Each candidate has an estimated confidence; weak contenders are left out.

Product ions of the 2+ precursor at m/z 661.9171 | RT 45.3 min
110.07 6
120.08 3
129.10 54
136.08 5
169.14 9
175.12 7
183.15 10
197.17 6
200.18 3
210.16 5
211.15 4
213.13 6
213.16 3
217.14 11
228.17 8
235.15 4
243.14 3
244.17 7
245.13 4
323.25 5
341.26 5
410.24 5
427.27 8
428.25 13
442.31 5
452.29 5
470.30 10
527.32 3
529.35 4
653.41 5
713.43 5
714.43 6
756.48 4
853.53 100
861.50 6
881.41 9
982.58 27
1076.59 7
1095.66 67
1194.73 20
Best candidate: KVLEPNIQLIR, 0.99
Modified residues: none | Chemical formula: C60H107N17O16 | Calculated mass: 1321.8082 Da | Explained intensity: 63% | Bond coverage: 7 of 10 | Species: Homo sapiens
Matched peaks: 853.53 = y7, 1095.66 = y9, 982.58 = y8, 1194.73 = y10, 470.30 = b4, 228.17 = b2, 427.27 = y7++, 175.12 = y1, 442.31 = a4, 341.26 = b3, 210.16 = b2-H2O, 653.41 = precursor-NH3++, 452.29 = b4-H2O, 323.25 = b3-H2O, 211.15 = b2-NH3, 529.35 = y4, 756.48 = y6, 200.18 = a2, 243.14 = internal-LE, 213.16 = internal-VL

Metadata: Species: Homo sapiens. Protein digestion was performed with trypsin. The peptide ions were fragmented by HCD.